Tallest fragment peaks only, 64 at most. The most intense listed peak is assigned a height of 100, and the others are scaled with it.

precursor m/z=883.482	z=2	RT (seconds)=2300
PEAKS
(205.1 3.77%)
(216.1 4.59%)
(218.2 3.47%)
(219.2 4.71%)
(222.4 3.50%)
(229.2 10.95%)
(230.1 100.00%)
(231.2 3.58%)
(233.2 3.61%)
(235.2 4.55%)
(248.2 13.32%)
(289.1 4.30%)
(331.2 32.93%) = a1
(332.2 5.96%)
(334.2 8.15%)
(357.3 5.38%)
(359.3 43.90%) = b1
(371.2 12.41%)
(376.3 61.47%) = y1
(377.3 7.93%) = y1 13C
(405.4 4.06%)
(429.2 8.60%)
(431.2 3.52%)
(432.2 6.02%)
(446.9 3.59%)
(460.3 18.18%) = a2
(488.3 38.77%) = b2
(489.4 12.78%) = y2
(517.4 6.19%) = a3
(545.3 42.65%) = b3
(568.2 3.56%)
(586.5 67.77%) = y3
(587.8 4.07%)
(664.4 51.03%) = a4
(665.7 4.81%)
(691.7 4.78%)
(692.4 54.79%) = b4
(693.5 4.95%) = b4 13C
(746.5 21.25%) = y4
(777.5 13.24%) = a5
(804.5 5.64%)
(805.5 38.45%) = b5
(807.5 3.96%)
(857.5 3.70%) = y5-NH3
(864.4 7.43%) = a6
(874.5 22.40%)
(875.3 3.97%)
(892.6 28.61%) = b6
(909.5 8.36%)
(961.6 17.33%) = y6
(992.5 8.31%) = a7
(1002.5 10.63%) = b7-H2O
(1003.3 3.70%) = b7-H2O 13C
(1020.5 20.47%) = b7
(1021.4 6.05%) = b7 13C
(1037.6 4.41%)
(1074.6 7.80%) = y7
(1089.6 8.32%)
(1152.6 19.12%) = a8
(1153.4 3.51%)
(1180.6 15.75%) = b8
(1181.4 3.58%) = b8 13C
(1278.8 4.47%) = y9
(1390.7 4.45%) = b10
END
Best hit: (+229.16)-EEGFLSQC(+57.02)PIK(+229.16) (confidence 99%)
Mods: a TMT 6/10/11-plex tag on the N-terminus, carbamidomethylation on C8 and a TMT 6/10/11-plex tag on K11
Intensity explained: 70%
Organism: Mus musculus
Residues whose order the peaks leave open: none

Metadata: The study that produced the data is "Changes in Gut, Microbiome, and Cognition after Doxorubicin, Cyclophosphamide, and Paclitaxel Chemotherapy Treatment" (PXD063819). Sample: Mus musculus. Mice were treated with chemotherapy (doxorubicin, cyclophosphamide and paclitaxel) to relate intestinal inflammation, gut microbiome changes and cognitive changes. Proteins were quantified in one TMT multiplex combining treated and control samples, split into basic-pH super-fractions. Peptides were generated by digestion with trypsin. The instrument used was Orbitrap Eclipse. MS2 resolution: low (0.5 m/z tolerance).